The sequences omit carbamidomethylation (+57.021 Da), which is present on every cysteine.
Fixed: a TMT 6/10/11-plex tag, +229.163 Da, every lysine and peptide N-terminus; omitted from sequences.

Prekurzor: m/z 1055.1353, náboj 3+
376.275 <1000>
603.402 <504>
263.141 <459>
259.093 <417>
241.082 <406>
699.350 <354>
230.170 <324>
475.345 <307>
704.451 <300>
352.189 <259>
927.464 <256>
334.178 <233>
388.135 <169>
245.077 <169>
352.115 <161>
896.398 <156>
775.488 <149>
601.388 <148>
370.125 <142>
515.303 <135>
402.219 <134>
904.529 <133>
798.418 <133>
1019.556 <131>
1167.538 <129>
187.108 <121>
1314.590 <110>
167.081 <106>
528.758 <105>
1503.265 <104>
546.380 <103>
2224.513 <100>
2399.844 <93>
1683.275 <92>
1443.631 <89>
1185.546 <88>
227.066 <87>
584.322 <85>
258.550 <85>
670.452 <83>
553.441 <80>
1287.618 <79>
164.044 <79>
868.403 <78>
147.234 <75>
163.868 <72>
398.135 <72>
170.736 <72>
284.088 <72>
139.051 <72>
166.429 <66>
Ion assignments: y1 +K = 376.28, y2 +V = 475.35, y3 +A = 546.38, y4 +G = 603.40, y5 +T = 704.45, y6 +A = 775.49, y7 +E = 904.53, y8 +D = 1019.56, b2 +GD = 402.22, b3 +L = 515.30, b6 +S(+79.97)DV = 896.40, b4-98 = 584.32, b5-98 = 699.35, b6-98 = 798.42, b7-98 = 927.46, b9-98 = 1185.55, b10-98 = 1314.59, b11-98 = 1443.63, a6 = 868.40, int DE-18 = 227.07, int EE-18 = 241.08, int DE = 245.08, int EE = 259.09, int EEE-18 = 370.13, int EEE = 388.14, tag ion = 230.17
Candidate: GDLS(+79.97)DVEEEEEEEMDVDEATGAVK (high, 99%)
Formula: C121[13C]8H206N27[15N]2O58PS
Matched intensity: 66%
Cleavages seen: 11 of 23
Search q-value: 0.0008
Protein: Paired amphipathic helix protein Sin3a (SIN3A, Q96ST3)
Location: 829-852
Order not fixed by the main ion series: G1-D2, S4-V6, E7-V16

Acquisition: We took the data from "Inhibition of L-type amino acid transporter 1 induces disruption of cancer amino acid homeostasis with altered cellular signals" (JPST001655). Sample: Homo sapiens. Conditions of this sample: material: biliary tract cancer cells; strain: KKU-100; time: 15 min; extract: Fe(III)-IMAC phosphopeptide enrichment. The peptides come from proteins digested with trypsin. Acquisition was done on Q Exactive.